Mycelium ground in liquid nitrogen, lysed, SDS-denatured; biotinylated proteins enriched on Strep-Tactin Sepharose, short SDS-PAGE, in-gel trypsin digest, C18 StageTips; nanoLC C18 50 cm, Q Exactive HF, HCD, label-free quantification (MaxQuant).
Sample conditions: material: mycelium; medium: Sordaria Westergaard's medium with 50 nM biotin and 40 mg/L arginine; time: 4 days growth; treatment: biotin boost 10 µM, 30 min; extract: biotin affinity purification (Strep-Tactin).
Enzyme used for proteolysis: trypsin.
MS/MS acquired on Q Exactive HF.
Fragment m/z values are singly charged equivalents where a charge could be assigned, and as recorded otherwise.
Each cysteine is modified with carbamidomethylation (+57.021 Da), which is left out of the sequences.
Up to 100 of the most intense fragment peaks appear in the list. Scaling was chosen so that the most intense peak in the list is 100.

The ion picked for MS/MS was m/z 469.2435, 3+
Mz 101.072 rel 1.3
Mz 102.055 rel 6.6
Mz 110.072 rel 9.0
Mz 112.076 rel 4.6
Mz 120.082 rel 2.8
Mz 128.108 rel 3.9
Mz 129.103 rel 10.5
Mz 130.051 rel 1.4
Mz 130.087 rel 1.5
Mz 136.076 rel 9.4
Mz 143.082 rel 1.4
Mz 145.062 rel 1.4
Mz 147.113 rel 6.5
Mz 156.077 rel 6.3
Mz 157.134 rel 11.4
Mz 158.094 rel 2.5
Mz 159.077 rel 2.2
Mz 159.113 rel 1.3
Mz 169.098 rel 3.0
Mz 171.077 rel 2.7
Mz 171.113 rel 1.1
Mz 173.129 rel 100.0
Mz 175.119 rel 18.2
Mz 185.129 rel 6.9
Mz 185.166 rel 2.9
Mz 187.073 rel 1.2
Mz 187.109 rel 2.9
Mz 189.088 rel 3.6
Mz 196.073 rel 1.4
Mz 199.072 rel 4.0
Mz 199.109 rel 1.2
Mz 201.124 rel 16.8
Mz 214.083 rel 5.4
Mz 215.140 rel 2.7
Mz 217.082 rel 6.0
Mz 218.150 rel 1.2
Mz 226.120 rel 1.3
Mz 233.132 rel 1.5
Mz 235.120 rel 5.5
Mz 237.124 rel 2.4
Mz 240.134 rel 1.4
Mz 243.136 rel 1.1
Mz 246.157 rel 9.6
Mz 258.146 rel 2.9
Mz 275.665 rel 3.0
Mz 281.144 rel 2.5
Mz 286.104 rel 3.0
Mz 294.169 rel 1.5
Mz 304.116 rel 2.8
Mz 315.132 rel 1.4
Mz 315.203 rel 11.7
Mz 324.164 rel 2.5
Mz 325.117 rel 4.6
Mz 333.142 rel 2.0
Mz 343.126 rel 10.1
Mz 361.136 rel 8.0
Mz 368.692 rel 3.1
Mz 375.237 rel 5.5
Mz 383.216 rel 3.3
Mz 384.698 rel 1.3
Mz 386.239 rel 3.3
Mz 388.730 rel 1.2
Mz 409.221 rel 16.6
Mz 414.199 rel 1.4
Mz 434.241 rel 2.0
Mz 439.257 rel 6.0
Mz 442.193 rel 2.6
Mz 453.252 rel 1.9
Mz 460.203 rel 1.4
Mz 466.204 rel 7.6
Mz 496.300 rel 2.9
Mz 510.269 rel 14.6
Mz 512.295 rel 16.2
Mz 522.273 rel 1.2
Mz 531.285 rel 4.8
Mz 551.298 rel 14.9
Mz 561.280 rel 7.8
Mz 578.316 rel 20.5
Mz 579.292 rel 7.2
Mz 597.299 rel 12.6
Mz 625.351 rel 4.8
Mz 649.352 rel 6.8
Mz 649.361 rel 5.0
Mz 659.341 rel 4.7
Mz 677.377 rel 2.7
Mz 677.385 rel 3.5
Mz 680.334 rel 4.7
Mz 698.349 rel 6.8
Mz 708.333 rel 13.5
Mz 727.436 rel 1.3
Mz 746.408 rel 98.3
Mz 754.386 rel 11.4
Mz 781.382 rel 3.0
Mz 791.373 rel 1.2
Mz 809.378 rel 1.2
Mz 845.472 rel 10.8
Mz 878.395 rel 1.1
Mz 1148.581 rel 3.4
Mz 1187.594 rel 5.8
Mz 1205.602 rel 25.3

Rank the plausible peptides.
SLGSSEVPHHSIR, high

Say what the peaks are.
102.055 E immonium; 110.072 H immonium; 145.062 internal-GS; 158.094 y1-NH3; 171.113 internal-LG; 173.129 a2; 175.119 y1; 189.088 internal-SE-CO; 199.072 internal-SE-H2O; 201.124 b2; 217.082 internal-SE; 235.120 internal-PH; 240.134 b3-H2O; 258.146 b3; 286.104 internal-SSE-H2O; 304.116 internal-SSE; 361.136 internal-GSSE; 375.237 y3; 414.199 b5-H2O; 512.295 y4; 522.273 y9-H2O(2+); 531.285 y9(2+); 649.352 y5; 746.408 y6; 845.472 y7; 1148.581 y10; 1187.594 y11-H2O; 1205.602 y11

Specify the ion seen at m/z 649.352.
At m/z 649.352: y5, corresponding to the last 5 residues (HHSIR), charge 1+.

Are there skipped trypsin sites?
No site was missed.

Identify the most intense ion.
The ion a2 gives the peak at m/z 173.129; it corresponds to the first 2 residues (SL), charge 1+, minus CO.